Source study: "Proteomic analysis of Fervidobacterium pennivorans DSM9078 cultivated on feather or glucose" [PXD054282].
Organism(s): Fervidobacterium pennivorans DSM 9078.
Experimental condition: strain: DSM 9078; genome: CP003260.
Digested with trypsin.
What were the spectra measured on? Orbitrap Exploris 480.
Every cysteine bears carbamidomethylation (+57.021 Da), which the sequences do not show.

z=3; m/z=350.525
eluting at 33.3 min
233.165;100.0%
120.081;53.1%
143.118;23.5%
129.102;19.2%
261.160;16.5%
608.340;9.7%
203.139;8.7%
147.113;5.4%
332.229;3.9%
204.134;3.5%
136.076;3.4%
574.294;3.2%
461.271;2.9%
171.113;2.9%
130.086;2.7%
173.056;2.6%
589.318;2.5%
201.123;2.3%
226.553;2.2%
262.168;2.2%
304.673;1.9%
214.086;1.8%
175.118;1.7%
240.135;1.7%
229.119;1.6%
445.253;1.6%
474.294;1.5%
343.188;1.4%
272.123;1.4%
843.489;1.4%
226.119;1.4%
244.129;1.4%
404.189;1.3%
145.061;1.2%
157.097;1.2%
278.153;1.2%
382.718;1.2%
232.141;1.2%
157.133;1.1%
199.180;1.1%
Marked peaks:
147.113  y1
204.134  y2
332.229  y3
461.271  y4
608.340  y5
304.673  y5++
382.718  y7++
171.113  b2
129.102  y1-H2O
130.086  y1-NH3
143.118  a2
272.123  internal-DGV
120.081  Imm-F
Candidates, best first: {"GLDGVFEKGK": "99%"}
Mods: none; Calculated mass: 1048.5553 Da; Intensity explained: 44%; Bond coverage: 7 of 9; Source protein: D-Lysine 5,6-aminomutase alpha subunit (Ferpe_0545, H9UAZ0); Residues: 497-506; Taxon: Fervidobacterium pennivorans; Stretches of unproven order: G1-L2, G4-V5